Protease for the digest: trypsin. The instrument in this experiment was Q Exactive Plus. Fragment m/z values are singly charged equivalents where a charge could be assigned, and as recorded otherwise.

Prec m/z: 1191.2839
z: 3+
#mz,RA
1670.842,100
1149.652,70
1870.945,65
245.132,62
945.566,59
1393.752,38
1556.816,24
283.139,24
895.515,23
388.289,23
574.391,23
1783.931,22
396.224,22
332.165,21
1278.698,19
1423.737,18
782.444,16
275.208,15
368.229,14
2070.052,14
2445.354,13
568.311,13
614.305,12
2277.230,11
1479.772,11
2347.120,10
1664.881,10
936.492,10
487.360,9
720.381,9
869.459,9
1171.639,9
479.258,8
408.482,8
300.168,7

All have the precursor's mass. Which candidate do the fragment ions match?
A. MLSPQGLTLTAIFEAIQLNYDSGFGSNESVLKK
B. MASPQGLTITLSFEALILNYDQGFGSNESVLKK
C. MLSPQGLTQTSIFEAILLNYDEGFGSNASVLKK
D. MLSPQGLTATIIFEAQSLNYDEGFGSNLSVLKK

D fits best. The counts of b and y ions that match are 9 for A, 5 for B, 8 for C and 17 for D.

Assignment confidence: 99%
Interpreted peaks:
245.132	b_2
275.208	y_2
283.139	PQG internal
332.165	b_3
388.289	y_3
396.224	PQGL internal
487.360	y_4
568.311	PQGLTA internal
574.391	y_5
614.305	b_6
945.566	y_9
1149.652	y_11
1278.698	y_12
1393.752	y_13
1479.772	y_27^2+
1556.816	y_14
1670.842	y_15
1783.931	y_16
1870.945	y_17
2070.052	y_19